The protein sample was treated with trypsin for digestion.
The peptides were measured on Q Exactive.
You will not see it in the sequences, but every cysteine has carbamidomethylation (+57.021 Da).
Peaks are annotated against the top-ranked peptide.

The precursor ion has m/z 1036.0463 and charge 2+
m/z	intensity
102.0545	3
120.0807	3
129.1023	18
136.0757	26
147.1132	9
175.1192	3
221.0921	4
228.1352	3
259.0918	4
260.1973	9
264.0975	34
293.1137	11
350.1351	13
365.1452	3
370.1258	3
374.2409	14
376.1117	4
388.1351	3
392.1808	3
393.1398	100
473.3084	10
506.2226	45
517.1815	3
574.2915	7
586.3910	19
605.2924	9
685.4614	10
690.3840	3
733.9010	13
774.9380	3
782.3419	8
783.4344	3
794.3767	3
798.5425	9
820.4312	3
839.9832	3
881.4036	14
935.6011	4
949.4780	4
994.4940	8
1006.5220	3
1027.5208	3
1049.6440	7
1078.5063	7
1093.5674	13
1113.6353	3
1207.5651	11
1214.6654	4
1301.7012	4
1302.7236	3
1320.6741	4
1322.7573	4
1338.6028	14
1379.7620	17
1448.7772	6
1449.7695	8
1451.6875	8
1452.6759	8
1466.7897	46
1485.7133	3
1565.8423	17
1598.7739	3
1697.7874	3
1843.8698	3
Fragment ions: 102.0545 immonium E, 129.1023 y1-18, 136.0757 immonium Y, 147.1132 y1, 228.1352 int. NL, 260.1973 y2, 264.0975 b2, 293.1137 int. YE, 365.1452 a3, 374.2409 y3, 393.1398 b3, 473.3084 y4, 506.2226 b4, 586.3910 y5, 605.2924 b5, 685.4614 y6, 690.3840 y13^2, 733.9010 y14^2, 783.4344 y15^2, 798.5425 y7, 839.9832 y16^2, 935.6011 y8, 1027.5208 precursor-17^2, 1049.6440 y9, 1322.7573 y12, 1379.7620 y13, 1448.7772 y14-18, 1449.7695 y14-17, 1466.7897 y14, 1485.7133 b14, 1565.8423 y15, 1598.7739 b15
Call: (carb)-GYELVSGGTDNHLVLVNLK [probable, 85%] / another sequence or form [outside chance, 15%]
Modifications: carbamylation on the N-terminus; Chemical formula: C91H147N25O30; Calculated monoisotopic mass: 2070.0746 Da; Backbone bonds with an ion: 15 of 18; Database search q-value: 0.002; Observed mass: 2070.078 Da; Stretches of unproven order: G1-Y2, G8-D10